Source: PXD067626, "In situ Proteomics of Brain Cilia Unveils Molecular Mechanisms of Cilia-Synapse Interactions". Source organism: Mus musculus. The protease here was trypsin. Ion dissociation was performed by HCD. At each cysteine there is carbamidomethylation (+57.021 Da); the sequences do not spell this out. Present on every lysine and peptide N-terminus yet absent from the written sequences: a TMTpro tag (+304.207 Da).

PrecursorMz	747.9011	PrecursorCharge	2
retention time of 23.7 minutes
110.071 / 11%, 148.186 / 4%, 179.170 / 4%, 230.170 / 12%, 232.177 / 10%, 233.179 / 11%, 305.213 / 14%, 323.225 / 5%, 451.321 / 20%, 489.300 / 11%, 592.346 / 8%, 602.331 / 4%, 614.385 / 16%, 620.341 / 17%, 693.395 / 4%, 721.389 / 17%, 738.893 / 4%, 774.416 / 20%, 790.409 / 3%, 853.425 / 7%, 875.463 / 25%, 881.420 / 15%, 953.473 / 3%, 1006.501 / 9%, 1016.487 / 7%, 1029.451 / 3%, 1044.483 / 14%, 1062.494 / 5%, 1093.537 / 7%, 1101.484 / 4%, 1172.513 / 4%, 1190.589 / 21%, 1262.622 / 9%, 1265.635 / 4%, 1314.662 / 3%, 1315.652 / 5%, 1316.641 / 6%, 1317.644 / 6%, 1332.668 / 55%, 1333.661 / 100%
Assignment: PSMTCYK
ID confidence: firm
Other contenders: none in contention
PTMs: only the fixed ones; Precursor error: +0.6 ppm; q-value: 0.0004; Source protein: Methylmalonate-semialdehyde/malonate-semialdehyde dehydrogenase [acylating], mitochondrial (Aldh6a1, Q9EQ20); Residues: 409-415; Species: Mus musculus; Measured neutral mass: 1493.788 Da; Order not shown by the fragments: none
What each peak is:
ion	m/z
y4	875.463
y3	774.416
y1	451.321
b3	620.341
b4	721.389
y2	614.385
b5	881.420
b6	1044.483
tag ion	305.213
b2	489.300
y5	1006.501
a3	592.346
y6	1093.537
a5	853.425
a6	1016.487
prec-H2O(2+)	738.893
b3-H2O	602.331
a4	693.395